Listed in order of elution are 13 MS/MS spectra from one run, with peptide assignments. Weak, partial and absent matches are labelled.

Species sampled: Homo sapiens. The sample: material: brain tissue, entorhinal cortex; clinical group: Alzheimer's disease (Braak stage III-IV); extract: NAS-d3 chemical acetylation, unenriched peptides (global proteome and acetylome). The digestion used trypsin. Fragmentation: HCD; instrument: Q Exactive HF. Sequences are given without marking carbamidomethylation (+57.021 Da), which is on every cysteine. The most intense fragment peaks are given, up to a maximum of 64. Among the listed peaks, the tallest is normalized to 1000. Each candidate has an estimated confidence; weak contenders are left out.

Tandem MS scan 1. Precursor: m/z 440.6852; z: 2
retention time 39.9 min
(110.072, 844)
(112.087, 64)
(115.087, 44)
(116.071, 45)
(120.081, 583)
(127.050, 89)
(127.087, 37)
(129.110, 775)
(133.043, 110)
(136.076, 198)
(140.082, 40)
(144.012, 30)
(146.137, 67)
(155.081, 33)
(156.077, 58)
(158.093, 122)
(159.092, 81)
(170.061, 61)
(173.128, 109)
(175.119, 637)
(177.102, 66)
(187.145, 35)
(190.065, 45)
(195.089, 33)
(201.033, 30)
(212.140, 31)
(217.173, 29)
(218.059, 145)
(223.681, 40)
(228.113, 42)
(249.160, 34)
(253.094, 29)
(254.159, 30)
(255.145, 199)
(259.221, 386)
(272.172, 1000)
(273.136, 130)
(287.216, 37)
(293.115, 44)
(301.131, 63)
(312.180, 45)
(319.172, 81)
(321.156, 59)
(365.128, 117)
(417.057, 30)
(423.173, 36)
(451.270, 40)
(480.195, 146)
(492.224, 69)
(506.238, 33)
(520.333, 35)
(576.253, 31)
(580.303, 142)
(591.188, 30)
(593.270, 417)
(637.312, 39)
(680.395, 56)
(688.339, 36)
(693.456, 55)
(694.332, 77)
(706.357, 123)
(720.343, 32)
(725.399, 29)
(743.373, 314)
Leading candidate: CGFEDPR
Confidence: 0.95
Next best: none close
Peak assignments: 112.087 = R-NH3 immonium; 120.081 = F immonium; 133.043 = a1; 158.093 = y1-NH3; 175.119 = y1; 190.065 = a2; 218.059 = b2; 254.159 = y2-H2O; 255.145 = y2-NH3; 272.172 = y2; 365.128 = b3; 591.188 = b5-H2O

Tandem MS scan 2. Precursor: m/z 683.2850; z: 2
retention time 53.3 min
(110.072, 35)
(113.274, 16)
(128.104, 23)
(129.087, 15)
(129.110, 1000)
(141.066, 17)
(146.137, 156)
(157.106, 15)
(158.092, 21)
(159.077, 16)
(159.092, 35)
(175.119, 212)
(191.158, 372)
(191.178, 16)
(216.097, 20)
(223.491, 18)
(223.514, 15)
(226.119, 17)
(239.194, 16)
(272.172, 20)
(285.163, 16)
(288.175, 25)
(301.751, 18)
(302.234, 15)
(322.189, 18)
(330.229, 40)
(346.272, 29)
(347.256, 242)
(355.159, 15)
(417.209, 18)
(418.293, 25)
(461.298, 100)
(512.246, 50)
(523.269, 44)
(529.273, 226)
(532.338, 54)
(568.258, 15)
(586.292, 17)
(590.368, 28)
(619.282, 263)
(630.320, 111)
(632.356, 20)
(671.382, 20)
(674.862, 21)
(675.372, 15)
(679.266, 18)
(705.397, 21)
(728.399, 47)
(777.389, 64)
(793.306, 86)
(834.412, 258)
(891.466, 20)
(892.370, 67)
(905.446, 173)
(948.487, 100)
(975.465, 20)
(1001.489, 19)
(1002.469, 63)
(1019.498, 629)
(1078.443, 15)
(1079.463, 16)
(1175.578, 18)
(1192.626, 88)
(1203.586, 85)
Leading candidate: ASEWVNCSCPR
Confidence: 0.75
Next best: other 0.25
Peak assignments: 141.066 = b2-H2O; 158.092 = y1-NH3; 159.077 = b2; 159.092 = W immonium; 175.119 = y1; 272.172 = y2; 679.266 = y5; 793.306 = y6; 892.370 = y7; 1078.443 = y8

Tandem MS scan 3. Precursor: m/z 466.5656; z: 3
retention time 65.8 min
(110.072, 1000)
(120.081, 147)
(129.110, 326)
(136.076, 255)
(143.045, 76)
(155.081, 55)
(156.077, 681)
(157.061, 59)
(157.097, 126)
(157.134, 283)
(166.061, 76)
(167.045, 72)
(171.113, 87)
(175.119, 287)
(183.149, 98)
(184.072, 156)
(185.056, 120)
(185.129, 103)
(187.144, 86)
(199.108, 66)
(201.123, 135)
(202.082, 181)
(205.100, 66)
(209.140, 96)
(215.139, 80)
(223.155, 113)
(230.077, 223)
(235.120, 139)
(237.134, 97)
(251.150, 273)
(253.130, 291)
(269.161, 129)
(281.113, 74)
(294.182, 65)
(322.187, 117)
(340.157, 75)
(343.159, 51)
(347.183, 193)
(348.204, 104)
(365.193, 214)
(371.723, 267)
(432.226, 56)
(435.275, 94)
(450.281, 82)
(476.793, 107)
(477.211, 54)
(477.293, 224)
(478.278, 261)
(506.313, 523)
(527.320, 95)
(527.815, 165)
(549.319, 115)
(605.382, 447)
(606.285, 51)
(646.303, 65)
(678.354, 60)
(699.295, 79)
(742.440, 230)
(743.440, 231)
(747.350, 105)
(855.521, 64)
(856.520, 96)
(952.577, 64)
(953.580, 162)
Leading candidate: HLNLAENSSYIH
Confidence: 0.99
Next best: none close
Peak assignments: 110.072 = H immonium; 136.076 = Y immonium; 156.077 = y1; 223.155 = a2; 251.150 = b2; 269.161 = y2; 347.183 = b3-H2O; 365.193 = b3; 432.226 = y3; 450.281 = a4; 478.278 = b4; 549.319 = b5; 606.285 = y5; 678.354 = b6

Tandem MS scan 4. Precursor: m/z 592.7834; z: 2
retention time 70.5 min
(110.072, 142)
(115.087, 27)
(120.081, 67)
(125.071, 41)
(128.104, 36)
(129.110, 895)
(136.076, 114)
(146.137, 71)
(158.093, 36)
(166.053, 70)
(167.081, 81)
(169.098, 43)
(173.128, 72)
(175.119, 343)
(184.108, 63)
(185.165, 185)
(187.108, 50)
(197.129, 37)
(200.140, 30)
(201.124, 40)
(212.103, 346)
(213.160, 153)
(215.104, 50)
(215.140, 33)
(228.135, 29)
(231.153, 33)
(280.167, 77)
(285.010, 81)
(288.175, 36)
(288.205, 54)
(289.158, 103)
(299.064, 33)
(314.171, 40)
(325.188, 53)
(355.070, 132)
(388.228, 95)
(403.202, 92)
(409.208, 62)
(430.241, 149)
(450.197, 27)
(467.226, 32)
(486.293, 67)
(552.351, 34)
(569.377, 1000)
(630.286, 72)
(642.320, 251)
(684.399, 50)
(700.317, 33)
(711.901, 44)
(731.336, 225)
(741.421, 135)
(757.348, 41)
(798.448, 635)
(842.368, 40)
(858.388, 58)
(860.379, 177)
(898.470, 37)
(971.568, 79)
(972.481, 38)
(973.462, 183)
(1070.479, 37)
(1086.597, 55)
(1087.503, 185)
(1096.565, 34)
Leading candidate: PNLETYYER
Confidence: 0.99
Next best: none close
Peak assignments: 136.076 = Y immonium; 158.093 = y1-NH3; 175.119 = y1; 184.108 = a2; 212.103 = b2; 325.188 = b3; 450.197 = y3-NH3; 467.226 = y3; 630.286 = y4; 731.336 = y5; 842.368 = y6-H2O; 860.379 = y6; 973.462 = y7; 1070.479 = y8-NH3; 1087.503 = y8

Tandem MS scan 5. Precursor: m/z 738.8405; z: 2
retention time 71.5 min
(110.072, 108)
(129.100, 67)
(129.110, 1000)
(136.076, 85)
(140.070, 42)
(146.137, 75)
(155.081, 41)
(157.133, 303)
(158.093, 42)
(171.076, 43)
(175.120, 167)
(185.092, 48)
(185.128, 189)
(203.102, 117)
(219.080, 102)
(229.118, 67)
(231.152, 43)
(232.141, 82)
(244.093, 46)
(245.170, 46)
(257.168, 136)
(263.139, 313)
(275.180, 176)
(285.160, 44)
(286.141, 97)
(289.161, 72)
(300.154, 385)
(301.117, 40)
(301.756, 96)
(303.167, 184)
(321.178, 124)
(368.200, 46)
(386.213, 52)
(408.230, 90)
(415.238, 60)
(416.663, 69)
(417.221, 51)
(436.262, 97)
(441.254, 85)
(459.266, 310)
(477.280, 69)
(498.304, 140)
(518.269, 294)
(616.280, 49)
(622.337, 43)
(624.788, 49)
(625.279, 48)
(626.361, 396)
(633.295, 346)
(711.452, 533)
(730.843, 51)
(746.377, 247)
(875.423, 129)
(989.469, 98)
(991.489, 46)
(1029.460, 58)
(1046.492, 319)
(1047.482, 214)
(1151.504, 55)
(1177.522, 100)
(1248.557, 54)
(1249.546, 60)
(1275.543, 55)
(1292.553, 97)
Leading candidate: ALDMGNEIDTQNR
Confidence: 0.99
Next best: none close
Peak assignments: 157.133 = a2; 158.093 = y1-NH3; 175.120 = y1; 185.128 = b2; 289.161 = y2; 300.154 = b3; 417.221 = y3; 518.269 = y4; 633.295 = y5; 746.377 = y6; 875.423 = y7; 989.469 = y8; 1029.460 = y9-NH3; 1046.492 = y9; 1177.522 = y10; 1275.543 = y11-NH3; 1292.553 = y11

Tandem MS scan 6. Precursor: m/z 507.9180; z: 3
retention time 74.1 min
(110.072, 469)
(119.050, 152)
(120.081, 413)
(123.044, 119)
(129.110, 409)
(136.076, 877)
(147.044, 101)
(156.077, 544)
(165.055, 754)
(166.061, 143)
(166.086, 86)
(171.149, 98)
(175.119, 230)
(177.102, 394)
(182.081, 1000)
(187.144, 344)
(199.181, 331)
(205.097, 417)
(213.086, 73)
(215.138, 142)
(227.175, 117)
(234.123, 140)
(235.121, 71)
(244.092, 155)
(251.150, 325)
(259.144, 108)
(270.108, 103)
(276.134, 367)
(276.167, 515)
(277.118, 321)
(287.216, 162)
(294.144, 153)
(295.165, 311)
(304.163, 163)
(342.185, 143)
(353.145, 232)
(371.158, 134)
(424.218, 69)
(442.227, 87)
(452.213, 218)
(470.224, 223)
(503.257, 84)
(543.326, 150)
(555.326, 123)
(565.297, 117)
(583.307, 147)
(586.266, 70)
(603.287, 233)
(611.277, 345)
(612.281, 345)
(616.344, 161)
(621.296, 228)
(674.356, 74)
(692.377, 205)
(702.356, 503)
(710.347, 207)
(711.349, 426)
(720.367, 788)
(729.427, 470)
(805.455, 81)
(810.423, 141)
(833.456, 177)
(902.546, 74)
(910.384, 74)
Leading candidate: ILAGDVETHAEMVH
Confidence: 0.30
Next best: other 0.70
Peak assignments: 110.072 = H immonium; 156.077 = y1; 199.181 = a2; 227.175 = b2; 470.224 = y13^3+; 586.266 = y5

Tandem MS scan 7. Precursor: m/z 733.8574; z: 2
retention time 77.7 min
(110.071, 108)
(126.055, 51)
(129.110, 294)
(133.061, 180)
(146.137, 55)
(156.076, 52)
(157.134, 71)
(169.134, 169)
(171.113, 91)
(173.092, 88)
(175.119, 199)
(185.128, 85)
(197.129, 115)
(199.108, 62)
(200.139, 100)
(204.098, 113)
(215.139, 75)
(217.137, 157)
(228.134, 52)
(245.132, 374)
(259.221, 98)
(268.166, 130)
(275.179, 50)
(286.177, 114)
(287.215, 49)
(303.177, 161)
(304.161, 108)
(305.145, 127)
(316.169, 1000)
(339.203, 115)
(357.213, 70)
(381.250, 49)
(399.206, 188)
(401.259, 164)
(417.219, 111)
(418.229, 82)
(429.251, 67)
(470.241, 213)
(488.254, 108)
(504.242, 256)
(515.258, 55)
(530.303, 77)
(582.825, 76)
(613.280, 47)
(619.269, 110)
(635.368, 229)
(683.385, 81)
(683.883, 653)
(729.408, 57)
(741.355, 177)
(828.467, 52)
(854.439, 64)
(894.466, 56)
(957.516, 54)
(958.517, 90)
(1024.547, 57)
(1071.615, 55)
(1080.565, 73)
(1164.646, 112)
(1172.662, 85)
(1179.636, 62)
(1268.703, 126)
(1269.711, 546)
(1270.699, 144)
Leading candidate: PGCGAGLLPEPDQR
Confidence: 0.85
Next best: other 0.15
Peak assignments: 175.119 = y1; 303.177 = y2; 515.258 = y4; 613.280 = b7; 741.355 = y6; 854.439 = y7; 1024.547 = y9

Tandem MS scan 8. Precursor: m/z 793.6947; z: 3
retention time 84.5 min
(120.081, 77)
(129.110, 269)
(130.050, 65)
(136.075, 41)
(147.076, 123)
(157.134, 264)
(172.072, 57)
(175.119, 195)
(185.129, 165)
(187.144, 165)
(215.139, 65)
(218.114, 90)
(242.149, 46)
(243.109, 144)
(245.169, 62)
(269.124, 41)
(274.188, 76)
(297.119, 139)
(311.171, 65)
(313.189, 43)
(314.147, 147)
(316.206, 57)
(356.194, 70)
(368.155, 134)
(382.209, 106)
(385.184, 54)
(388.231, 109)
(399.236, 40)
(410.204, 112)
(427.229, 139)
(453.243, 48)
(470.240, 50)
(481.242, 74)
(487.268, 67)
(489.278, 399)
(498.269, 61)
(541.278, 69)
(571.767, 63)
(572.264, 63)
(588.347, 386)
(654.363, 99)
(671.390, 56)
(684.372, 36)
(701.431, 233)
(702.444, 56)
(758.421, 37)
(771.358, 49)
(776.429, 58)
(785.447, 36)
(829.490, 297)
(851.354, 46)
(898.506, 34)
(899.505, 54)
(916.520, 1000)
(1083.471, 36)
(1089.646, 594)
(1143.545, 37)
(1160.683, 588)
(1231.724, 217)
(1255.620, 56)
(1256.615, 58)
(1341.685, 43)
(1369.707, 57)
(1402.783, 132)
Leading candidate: TLFNTTFETEEASHHEACVR
Confidence: 0.60
Next best: other 0.40
Peak assignments: 120.081 = F immonium; 175.119 = y1; 187.144 = a2; 215.139 = b2; 274.188 = y2; 771.358 = y6

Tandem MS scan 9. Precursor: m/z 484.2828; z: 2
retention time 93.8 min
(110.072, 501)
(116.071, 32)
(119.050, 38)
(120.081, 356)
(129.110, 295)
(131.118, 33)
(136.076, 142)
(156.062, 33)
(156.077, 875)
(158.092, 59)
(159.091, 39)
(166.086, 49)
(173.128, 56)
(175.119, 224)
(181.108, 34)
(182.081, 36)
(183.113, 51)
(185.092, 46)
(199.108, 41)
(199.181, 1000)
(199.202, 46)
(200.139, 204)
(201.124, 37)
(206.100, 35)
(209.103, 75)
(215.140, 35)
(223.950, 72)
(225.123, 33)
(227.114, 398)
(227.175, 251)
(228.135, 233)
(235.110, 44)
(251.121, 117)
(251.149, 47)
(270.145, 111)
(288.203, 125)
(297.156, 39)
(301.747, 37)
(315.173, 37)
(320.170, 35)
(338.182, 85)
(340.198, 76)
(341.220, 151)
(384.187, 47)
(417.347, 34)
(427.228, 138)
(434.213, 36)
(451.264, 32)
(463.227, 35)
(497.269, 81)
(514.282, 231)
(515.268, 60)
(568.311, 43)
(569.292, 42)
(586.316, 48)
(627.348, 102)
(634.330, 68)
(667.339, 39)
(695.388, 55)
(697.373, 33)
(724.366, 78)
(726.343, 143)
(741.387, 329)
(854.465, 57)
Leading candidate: IINLSSLAH
Confidence: 0.99
Next best: none close
Peak assignments: 110.072 = H immonium; 156.077 = y1; 173.128 = int. LS-CO; 183.113 = int. LS-H2O; 199.181 = a2; 200.139 = int. IN-CO; 201.124 = int. LS; 209.103 = y2-H2O; 227.114 = y2; 227.175 = b2; 228.135 = int. IN; 340.198 = y3; 341.220 = b3; 427.228 = y4; 627.348 = y6; 724.366 = y7-NH3; 741.387 = y7; 854.465 = y8

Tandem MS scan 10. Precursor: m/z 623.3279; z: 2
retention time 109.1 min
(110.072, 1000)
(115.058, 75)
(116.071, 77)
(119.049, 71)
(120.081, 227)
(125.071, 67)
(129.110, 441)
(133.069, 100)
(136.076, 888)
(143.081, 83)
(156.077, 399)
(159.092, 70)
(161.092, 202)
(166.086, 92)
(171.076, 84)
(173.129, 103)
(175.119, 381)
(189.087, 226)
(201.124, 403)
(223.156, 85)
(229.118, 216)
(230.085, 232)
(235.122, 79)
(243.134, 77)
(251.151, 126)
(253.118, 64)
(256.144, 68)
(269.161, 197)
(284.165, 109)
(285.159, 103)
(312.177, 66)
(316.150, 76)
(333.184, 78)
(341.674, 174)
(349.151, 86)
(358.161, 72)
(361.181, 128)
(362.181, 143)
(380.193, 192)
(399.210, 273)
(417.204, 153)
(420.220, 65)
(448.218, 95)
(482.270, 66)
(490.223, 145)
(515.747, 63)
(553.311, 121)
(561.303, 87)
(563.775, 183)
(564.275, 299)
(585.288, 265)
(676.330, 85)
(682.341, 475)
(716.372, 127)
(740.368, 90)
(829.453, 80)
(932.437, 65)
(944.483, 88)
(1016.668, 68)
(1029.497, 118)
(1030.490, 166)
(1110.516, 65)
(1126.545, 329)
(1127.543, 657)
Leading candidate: TSLDLYANVIH
Confidence: 0.99
Next best: none close
Peak assignments: 110.072 = H immonium; 136.076 = Y immonium; 156.077 = y1; 161.092 = a2; 171.076 = b2-H2O; 189.087 = b2; 251.151 = y2-H2O; 269.161 = y2; 316.150 = int. SLD; 349.151 = int. YAN; 448.218 = int. YANV; 482.270 = y4; 553.311 = y5; 716.372 = y6; 829.453 = y7; 944.483 = y8

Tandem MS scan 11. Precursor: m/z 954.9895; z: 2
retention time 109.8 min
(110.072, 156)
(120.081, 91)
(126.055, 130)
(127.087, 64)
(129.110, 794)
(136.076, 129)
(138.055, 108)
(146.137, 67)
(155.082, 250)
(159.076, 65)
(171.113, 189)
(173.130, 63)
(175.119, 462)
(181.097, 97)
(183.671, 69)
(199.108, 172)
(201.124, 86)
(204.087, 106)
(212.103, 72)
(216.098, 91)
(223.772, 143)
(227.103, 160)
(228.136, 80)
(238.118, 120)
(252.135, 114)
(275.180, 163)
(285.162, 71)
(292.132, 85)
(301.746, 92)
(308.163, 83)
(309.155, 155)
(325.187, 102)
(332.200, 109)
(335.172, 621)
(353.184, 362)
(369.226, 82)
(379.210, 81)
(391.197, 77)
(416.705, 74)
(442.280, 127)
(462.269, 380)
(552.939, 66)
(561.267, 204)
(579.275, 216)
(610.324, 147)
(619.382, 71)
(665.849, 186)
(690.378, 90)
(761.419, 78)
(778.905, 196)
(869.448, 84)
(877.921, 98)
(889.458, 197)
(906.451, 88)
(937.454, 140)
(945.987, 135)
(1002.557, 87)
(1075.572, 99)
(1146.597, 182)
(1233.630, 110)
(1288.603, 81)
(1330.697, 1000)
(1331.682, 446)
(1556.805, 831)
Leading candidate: PGPTPEPSGSLGAALDSSLR
Confidence: 0.99
Next best: none close
Peak assignments: 127.087 = a2; 155.082 = b2; 171.113 = int. LG; 173.130 = int. SL-CO; 175.119 = y1; 181.097 = int. PT-H2O; 199.108 = int. PT; 201.124 = int. SL; 227.103 = int. PE; 252.135 = b3; 325.187 = a4; 335.172 = b4-H2O; 353.184 = b4; 462.269 = y4; 561.267 = b6-H2O; 579.275 = b6; 665.849 = y14^2+; 690.378 = y6; 761.419 = y7; 778.905 = y16^2+; 869.448 = y18-NH3^2+; 889.458 = y9; 906.451 = y19^2+; 945.987 = prec-H2O^2+; 1002.557 = y10; 1146.597 = y12; 1233.630 = y13; 1330.697 = y14; 1556.805 = y16

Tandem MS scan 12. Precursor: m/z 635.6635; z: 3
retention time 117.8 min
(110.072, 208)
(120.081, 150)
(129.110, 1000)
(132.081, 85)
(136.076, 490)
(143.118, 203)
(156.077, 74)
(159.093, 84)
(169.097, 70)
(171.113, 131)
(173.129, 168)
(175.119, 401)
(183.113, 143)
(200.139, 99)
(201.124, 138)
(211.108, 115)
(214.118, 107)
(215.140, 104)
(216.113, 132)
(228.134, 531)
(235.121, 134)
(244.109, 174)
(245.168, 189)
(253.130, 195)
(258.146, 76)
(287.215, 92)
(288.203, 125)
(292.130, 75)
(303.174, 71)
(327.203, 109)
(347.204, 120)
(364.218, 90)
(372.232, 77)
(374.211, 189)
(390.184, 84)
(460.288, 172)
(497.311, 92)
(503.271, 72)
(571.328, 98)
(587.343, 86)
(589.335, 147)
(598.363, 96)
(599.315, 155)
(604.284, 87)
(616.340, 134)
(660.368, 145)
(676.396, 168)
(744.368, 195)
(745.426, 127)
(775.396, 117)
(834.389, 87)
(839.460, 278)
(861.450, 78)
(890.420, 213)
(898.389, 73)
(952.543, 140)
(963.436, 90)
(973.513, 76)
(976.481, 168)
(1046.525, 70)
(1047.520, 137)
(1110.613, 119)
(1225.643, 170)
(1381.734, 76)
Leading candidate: AVVNLINYQDDAELATR
Confidence: 0.99
Next best: none close
Peak assignments: 136.076 = Y immonium; 143.118 = a2; 171.113 = b2; 175.119 = y1; 327.203 = int. VNL; 347.204 = y3; 460.288 = y4; 497.311 = b5; 589.335 = y5; 660.368 = y6; 775.396 = y7; 890.420 = y8

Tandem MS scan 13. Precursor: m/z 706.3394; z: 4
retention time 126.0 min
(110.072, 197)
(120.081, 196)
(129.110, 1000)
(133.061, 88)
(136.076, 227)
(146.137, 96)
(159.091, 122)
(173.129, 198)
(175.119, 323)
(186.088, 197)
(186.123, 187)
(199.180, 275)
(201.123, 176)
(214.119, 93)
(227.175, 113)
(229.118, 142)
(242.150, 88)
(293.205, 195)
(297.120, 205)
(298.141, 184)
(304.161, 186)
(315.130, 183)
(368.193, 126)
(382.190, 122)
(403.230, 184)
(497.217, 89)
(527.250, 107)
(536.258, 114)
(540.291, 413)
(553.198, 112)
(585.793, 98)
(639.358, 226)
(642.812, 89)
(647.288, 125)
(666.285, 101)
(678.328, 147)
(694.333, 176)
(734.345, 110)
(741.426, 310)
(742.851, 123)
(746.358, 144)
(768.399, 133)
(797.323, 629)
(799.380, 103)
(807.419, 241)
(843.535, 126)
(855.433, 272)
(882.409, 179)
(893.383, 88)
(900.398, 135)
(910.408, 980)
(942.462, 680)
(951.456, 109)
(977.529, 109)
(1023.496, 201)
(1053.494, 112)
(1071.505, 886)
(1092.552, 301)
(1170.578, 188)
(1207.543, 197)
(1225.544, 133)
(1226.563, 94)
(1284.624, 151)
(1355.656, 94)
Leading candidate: MIHDQGDLIDSIEANVESSEVHVER
Confidence: 0.99
Next best: none close
Peak assignments: 110.072 = H immonium; 173.129 = int. SI-CO; 175.119 = y1; 186.088 = int. QG; 186.123 = int. NV-CO; 199.180 = int. LI-CO; 201.123 = int. SI; 214.119 = int. NV; 227.175 = int. LI; 229.118 = int. DL; 297.120 = int. EAN-H2O; 304.161 = y2; 315.130 = int. EAN; 382.190 = b3; 403.230 = y3; 497.217 = b4; 527.250 = y9-H2O^2+; 536.258 = y9^2+; 540.291 = y4; 585.793 = y10^2+; 639.358 = y5; 642.812 = y11^2+; 678.328 = y12^2+; 734.345 = b13^2+; 742.851 = y13^2+; 768.399 = y6; 797.323 = b7; 855.433 = y7; 882.409 = a8; 893.383 = b8-NH3; 910.408 = b8; 942.462 = y8; 1023.496 = b9; 1053.494 = y9-H2O; 1071.505 = y9; 1170.578 = y10; 1207.543 = b11-H2O; 1225.544 = b11; 1284.624 = y11; 1355.656 = y12